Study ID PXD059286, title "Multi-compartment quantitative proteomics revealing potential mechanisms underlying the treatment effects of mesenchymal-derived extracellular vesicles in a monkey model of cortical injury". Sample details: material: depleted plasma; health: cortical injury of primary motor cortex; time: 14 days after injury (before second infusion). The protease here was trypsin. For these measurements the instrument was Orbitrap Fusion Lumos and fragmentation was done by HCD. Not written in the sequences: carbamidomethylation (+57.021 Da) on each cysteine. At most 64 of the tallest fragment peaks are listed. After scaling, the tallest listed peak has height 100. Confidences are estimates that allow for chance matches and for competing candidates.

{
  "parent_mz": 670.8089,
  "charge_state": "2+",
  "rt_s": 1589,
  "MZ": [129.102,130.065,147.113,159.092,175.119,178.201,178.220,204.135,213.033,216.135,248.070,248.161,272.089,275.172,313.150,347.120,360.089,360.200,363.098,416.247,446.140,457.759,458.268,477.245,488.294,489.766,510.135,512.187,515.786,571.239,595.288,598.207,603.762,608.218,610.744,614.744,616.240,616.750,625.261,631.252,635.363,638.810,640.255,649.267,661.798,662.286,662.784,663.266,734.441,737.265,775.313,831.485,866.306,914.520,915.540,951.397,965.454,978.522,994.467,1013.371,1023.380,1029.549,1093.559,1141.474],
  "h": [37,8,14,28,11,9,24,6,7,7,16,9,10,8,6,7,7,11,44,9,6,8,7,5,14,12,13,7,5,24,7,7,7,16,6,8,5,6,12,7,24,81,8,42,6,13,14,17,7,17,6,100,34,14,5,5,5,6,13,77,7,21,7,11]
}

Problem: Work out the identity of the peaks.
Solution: 175.119: y1; 360.200: y3; 488.294: y4; 635.363: y5; 734.441: y6; 831.485: y7; 416.247: y7^2; 978.522: y8; 489.766: y8^2; 1093.559: y9; 248.070: b2; 363.098: b3; 510.135: b4; 914.520: y8-CH4SO; 1029.549: y9-CH4SO; 638.810: precursor-CH4SO^2; 661.798: precursor-H2O^2

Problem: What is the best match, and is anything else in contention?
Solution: SCDM[+15.9949]PVFKNAR - almost certain

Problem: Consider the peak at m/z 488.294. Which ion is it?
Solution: The signal at m/z 488.294 is annotated y4: the last 4 residues (KNAR), charge 1+.

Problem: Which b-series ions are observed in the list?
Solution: b2, b3 and b4.

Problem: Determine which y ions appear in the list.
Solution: y1, y3, y4, y5, y6, y7, y8 and y9.

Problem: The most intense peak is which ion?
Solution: m/z 831.485 is assigned as y7, that is, the last 7 residues (PVFKNAR), charge 1+.